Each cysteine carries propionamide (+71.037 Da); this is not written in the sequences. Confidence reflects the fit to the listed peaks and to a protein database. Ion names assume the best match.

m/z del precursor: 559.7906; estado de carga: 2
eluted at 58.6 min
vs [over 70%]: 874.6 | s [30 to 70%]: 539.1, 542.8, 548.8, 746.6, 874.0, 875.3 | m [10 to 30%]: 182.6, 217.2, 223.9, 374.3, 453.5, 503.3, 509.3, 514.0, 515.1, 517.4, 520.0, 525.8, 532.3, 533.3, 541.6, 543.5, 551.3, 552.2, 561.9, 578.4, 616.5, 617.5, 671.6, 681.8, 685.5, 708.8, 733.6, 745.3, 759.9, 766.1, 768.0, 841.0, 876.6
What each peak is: 616.5 y5; 874.6 y7; 217.2 a2; 374.3 y3 or b3; 503.3 b4 or y8++; 745.3 y6 or b6
First choice: LMEEELNIK
Confidence: 0.95
PTMs: none; Explained intensity: 19%; Bonds covered: 2 of 8; From protein: Isoleucine--tRNA ligase (ileS, A0A4P9CAJ8); Residues: 846-854; Neutral mass: 1117.567 Da

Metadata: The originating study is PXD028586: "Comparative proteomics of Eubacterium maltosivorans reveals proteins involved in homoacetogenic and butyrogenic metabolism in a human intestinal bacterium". The specimen is from Eubacterium maltosivorans. The sample: material: cells; time: late exponential phase. Digestion of the proteins employed trypsin. Recorded with CID fragmentation (instrument: LTQ Orbitrap). MS2 resolution: low (0.5 m/z tolerance).